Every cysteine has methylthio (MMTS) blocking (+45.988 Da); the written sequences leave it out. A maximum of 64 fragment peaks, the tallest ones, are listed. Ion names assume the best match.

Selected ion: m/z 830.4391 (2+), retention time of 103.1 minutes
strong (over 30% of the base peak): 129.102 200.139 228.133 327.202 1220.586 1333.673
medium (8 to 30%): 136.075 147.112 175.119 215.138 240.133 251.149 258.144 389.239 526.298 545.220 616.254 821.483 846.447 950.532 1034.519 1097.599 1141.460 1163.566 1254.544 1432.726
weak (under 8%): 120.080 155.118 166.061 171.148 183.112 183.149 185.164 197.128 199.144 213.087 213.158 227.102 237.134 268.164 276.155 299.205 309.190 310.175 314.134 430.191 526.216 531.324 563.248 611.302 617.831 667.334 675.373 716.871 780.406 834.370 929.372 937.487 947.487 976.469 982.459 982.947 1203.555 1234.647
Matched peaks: {"175.12": "y1", "531.32": "y4", "846.45": "y6", "947.49": "y7", "1034.52": "y8", "1163.57": "y9", "1220.59": "y10", "1333.67": "y11", "667.33": "y11 2+", "1432.73": "y12", "716.87": "y12 2+", "228.13": "b2", "327.20": "b3", "1203.56": "y10-NH3", "309.19": "b3-H2O", "310.18": "b3-NH3", "200.14": "a2", "299.21": "a3", "185.16": "int. LV-CO", "213.16": "int. LV"}
Call: NLVIGESTWEEVKR
Probability: 99%
Formula: C73H118N20O24
Error: +0.5 ppm
Bond coverage: 9 of 13
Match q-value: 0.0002
Protein: Phosphatidylglycerol phospholipase C (PGC1, Q08959)
Position in protein: 60-73
Species: Saccharomyces cerevisiae
Observed mass: 1658.864 Da
Order not shown by the fragments: N1-L2, W9-E10, E11-K13

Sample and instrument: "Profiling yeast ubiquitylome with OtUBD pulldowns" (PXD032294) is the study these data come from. The sample comes from Saccharomyces cerevisiae. Conditions of this sample: material: whole cell lysate, affinity pulldown eluate; medium: YPD; time: mid-exponential phase. Enzyme used for proteolysis: trypsin. Mass spectrometer: Q Exactive.